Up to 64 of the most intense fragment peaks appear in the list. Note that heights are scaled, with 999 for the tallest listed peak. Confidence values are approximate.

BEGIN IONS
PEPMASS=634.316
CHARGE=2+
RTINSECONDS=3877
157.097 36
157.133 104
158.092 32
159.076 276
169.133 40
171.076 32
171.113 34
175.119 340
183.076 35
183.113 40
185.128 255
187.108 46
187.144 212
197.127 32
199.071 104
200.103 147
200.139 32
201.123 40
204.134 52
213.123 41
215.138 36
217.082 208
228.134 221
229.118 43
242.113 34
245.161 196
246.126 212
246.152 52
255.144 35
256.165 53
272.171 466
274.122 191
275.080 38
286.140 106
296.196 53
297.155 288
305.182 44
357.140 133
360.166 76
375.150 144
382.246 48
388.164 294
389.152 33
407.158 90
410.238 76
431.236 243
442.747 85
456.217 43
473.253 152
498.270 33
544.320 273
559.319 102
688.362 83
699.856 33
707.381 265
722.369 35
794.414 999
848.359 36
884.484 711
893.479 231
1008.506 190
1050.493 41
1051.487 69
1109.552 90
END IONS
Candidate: SATDVSYIANAR (secure, 99%)
Modified residues: none
Molecular formula: C53H86N16O20
Share of listed intensity explained: 37%
Cleavages seen: 9 of 11
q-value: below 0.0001
Protein match: Bifunctional protein PutA (putA, Q5LP42)
Position in protein: 369-380
Protein's organism: Ruegeria pomeroyi
Precursor neutral mass: 1266.617 Da
Order not fixed by the main ion series: S1-A2, A9-N10
Peak labels: 175.12 y1, 246.15 y2, 431.24 y4, 544.32 y5, 707.38 y6, 794.41 y7, 893.48 y8, 1008.51 y9, 1109.55 y10, 159.08 b2, 375.15 b4, 158.09 y1-17, 242.11 b3-18, 357.14 b4-18

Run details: The study covers Alteromonas macleodii and Ruegeria pomeroyi DSS-3. Sample details: strain: DSS-3; material: cells; medium: acetate. enzyme=trypsin. Mass spectrometer used: Orbitrap Fusion.